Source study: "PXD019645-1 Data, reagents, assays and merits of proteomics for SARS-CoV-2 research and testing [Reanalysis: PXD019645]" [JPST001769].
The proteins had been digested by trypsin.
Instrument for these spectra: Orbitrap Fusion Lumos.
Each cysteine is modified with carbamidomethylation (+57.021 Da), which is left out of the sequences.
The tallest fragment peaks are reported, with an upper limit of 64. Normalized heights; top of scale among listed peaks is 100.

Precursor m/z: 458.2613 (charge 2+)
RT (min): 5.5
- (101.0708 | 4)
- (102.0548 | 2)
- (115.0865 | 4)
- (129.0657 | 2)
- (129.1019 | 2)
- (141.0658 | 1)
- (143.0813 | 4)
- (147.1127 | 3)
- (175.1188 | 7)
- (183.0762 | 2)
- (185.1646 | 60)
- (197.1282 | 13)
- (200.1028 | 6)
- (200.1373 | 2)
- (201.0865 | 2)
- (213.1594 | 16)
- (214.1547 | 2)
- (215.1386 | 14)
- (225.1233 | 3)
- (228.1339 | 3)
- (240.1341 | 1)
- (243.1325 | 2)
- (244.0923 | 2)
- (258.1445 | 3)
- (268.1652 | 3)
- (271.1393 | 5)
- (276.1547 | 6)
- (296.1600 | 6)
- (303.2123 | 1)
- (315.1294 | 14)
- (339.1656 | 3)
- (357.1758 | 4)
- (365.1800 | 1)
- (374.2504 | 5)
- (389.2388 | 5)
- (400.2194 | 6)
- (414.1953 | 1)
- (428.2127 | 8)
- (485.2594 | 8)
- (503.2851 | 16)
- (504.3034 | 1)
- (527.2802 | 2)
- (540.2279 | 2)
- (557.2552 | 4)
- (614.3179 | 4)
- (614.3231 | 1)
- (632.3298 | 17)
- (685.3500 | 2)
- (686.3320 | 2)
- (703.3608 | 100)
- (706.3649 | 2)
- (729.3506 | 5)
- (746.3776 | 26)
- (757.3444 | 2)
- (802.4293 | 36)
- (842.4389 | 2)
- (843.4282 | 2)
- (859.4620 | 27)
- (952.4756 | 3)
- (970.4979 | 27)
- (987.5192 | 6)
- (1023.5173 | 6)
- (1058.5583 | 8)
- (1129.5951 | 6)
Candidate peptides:
- IVAENLEK (confidence 99%)
PTMs: none
Theoretical neutral mass: 914.5073 Da
Error: +0.8 ppm
Share of listed intensity explained: 61%
Bond coverage: 7 of 7
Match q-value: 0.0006
Order not fixed by the main ion series: none
Identified fragments: 703.3608 (y6+), 185.1646 (a2+), 802.4293 (y7+), 632.3298 (y5+), 213.1594 (b2+), 503.2851 (y4+), 215.1386 (int(LE-CO)), 315.1294 (int(AEN)), 428.2127 (int(AENL)), 276.1547 (y2+), 389.2388 (y3+), 357.1758 (int(ENL)), 614.3179 (y5-H2O+), 258.1445 (y2-H2O+), 228.1339 (int(NL)), 225.1233 (int(LE-H2O)), 147.1127 (y1+), 339.1656 (int(ENL-H2O)), 244.0923 (int(EN)), 201.0865 (int(AE)), 129.1019 (y1-H2O+), 243.1325 (int(LE)), 102.0548 (imm(E)), 183.0762 (int(AE-H2O)), 686.3320 (y6-NH3+), 685.3500 (y6-H2O+), 527.2802 (b5+), 200.1373 (int(NL-CO)), 414.1953 (int(VAEN))